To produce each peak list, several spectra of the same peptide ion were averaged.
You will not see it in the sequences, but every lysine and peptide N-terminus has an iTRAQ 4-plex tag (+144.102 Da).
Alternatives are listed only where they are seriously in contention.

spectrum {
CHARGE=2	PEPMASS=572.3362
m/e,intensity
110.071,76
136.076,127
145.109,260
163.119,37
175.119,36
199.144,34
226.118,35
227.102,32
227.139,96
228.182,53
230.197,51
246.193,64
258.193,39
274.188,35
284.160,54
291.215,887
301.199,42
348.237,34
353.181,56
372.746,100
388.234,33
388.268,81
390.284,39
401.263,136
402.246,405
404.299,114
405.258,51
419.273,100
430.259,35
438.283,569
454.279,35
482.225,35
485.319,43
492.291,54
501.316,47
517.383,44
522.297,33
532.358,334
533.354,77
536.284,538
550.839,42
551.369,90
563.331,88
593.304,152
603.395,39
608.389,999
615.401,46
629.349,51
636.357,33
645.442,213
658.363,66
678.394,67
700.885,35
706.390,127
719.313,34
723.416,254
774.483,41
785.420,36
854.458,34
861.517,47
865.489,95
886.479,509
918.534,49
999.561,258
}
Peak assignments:
ion	m/z
y4+	608.389
y1+	291.215
y2+	438.283
b3+	536.284
y6+	886.479
tag ion	145.109
y5+	723.416
b4+	593.304
immonium Y	136.076
b5+	706.390
y3+	551.369
parent-H2O++	563.331
y3-H2O+	533.354
a5+	678.394
a1+	230.197
b1+	258.193
y1-NH3+	274.188
Best candidate: LYDGLFK
ID confidence: 99%
Modified residues: only the fixed ones
Chemical formula: C50[13C]6H86N10[15N]2O13
Share of listed intensity explained: 58%
Order not fixed by the main ion series: none

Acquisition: Sample origin: Plasmodium falciparum. Fragmentation mode: HCD.